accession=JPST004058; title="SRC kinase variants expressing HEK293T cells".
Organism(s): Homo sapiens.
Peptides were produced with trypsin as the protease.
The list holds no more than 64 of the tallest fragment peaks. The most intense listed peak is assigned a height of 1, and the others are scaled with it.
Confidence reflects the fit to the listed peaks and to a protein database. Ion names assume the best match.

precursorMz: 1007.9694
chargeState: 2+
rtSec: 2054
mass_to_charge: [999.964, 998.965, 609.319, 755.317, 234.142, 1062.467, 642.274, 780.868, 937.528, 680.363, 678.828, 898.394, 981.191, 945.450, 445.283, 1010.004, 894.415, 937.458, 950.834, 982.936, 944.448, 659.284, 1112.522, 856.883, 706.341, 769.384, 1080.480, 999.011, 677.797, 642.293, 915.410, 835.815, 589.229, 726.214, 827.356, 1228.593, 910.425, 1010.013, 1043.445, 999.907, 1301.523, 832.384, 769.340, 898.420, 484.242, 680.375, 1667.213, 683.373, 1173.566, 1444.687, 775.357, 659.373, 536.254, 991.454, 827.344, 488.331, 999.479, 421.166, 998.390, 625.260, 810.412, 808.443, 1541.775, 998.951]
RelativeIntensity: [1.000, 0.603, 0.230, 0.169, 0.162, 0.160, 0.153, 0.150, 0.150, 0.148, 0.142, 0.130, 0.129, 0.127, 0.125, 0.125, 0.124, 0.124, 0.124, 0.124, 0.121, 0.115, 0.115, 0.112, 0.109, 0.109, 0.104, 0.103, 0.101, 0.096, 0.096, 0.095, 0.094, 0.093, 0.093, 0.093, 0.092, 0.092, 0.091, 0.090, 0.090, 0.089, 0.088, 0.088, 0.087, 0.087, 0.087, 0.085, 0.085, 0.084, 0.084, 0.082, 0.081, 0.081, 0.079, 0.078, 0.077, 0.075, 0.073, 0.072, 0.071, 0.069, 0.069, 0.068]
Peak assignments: {"y(2)+ +SK": 234.14, "y(5)+ +FDI": 609.32, "y(6)+ +A": 680.36, "y(8)+ +QE": 937.46, "y(11)+ +GAY": 1228.59, "y(12)++ +Q": 678.83, "b(9)+": 915.41, "b(6)-NH3+": 642.27, "b(7)-H2O+": 769.34, "b(8)-NH3+": 827.36, "b(9)-NH3+": 898.39, "prec-H2O++": 998.97}
ID: QTIDNSQGAYQEAFDISK
Posterior probability: 90%
Formula: C86H131N23O33
Precursor mass error: -1.8 ppm
Matched intensity: 25%
Cleavages seen: 7 of 17
Protein's organism: Homo sapiens
Measured neutral mass: 2013.924 Da